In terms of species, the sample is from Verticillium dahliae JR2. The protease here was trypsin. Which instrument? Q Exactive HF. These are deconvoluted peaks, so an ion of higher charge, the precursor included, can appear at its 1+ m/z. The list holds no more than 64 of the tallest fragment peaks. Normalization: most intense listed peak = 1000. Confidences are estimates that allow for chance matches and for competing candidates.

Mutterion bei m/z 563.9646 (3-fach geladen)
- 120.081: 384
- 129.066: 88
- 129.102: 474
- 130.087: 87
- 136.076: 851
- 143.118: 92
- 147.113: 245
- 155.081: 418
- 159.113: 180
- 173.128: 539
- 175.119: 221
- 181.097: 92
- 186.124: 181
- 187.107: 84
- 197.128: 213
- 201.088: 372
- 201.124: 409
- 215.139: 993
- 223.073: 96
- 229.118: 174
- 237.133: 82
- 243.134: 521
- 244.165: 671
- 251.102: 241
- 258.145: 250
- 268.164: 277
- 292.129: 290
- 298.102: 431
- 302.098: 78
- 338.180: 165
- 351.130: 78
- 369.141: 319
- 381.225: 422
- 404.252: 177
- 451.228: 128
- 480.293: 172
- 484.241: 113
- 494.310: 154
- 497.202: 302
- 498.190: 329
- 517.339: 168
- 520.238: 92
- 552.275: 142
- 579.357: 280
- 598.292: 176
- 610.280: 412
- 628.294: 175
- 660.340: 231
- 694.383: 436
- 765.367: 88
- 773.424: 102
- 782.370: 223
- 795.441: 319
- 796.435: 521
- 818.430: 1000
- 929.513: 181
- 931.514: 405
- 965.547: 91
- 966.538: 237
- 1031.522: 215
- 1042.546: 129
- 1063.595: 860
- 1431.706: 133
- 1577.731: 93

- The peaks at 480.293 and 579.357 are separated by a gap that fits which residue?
  For a gap of 99.064, the match is valine (V), with residue mass 99.068.

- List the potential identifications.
  1. QGEAELPGLTDVVHPK	0.99

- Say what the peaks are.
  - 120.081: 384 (?)
- 129.066: 88 (?)
- 129.102: 474 (y(1)-H2O)
- 130.087: 87 (y(1)-NH3)
- 136.076: 851 (?)
- 143.118: 92 (?)
- 147.113: 245 (y(1))
- 155.081: 418 (?)
- 159.113: 180 (?)
- 173.128: 539 (?)
- 175.119: 221 (?)
- 181.097: 92 (?)
- 186.124: 181 (?)
- 187.107: 84 (?)
- 197.128: 213 (?)
- 201.088: 372 (?)
- 201.124: 409 (?)
- 215.139: 993 (?)
- 223.073: 96 (?)
- 229.118: 174 (?)
- 237.133: 82 (?)
- 243.134: 521 (?)
- 244.165: 671 (y(2))
- 251.102: 241 (?)
- 258.145: 250 (?)
- 268.164: 277 (int LPG)
- 292.129: 290 (?)
- 298.102: 431 (b(3)-NH3)
- 302.098: 78 (?)
- 338.180: 165 (?)
- 351.130: 78 (?)
- 369.141: 319 (b(4)-NH3)
- 381.225: 422 (y(3))
- 404.252: 177 (?)
- 451.228: 128 (int DVVH)
- 480.293: 172 (y(4))
- 484.241: 113 (int PGLTD)
- 494.310: 154 (?)
- 497.202: 302 (b(5)-H2O)
- 498.190: 329 (b(5)-NH3)
- 517.339: 168 (?)
- 520.238: 92 (?)
- 552.275: 142 (?)
- 579.357: 280 (y(5))
- 598.292: 176 (?)
- 610.280: 412 (b(6)-H2O)
- 628.294: 175 (b(6))
- 660.340: 231 (?)
- 694.383: 436 (y(6))
- 765.367: 88 (?)
- 773.424: 102 (?)
- 782.370: 223 (b(8))
- 795.441: 319 (y(7))
- 796.435: 521 (?)
- 818.430: 1000 (?)
- 929.513: 181 (?)
- 931.514: 405 (?)
- 965.547: 91 (y(9))
- 966.538: 237 (?)
- 1031.522: 215 (?)
- 1042.546: 129 (?)
- 1063.595: 860 (?)
- 1431.706: 133 (?)
- 1577.731: 93 (?)

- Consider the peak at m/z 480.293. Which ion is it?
  Peak at m/z 480.293, assigned y(4): the last 4 residues (VHPK), charge 1+.

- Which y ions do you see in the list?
  y1, y2, y3, y4, y5, y6, y7 and y9.

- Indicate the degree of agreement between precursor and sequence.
  Theoretical m/z 563.9651; mass error -0.8 ppm.

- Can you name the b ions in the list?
  b6 and b8.